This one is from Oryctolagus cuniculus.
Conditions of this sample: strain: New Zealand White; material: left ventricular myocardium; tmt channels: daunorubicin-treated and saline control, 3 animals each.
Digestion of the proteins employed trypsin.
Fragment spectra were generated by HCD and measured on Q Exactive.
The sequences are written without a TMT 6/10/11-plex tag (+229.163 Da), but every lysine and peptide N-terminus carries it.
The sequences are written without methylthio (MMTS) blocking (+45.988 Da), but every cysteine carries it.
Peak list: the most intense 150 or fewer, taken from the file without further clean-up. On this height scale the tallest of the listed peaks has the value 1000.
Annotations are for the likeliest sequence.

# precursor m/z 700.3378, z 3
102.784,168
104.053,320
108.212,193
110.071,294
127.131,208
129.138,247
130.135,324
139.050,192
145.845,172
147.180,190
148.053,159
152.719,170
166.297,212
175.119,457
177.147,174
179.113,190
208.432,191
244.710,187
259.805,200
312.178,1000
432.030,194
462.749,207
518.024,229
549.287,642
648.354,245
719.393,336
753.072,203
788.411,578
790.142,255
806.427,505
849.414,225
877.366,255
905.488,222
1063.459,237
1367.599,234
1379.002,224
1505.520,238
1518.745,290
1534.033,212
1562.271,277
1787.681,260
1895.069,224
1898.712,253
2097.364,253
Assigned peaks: 175.119 (y1), 312.178 (y2), 877.366 (y7), 1063.459 (y9), 549.287 (b3), 648.354 (b4), 719.393 (b5), 806.427 (b6), 905.488 (b7), 788.411 (b6-H2O), 104.053 (immonium M), 110.071 (immonium H), 127.131 (reporter ion), 129.138 (reporter ion), 130.135 (reporter ion)
Putative peptide: GFDVASVMSVTLSCDHR
ID confidence: confident
Modifications: only the fixed ones
Chemical formula: C85[13C]4H144N23[15N]O28S3
Mass error: +3.2 ppm
Bonds covered: 9 of 16
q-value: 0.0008
Source protein: Acetyltransferase component of pyruvate dehydrogenase complex (DLAT, A0A5F9C6Y0)
Protein's organism: Oryctolagus cuniculus
Neutral mass: 2097.992 Da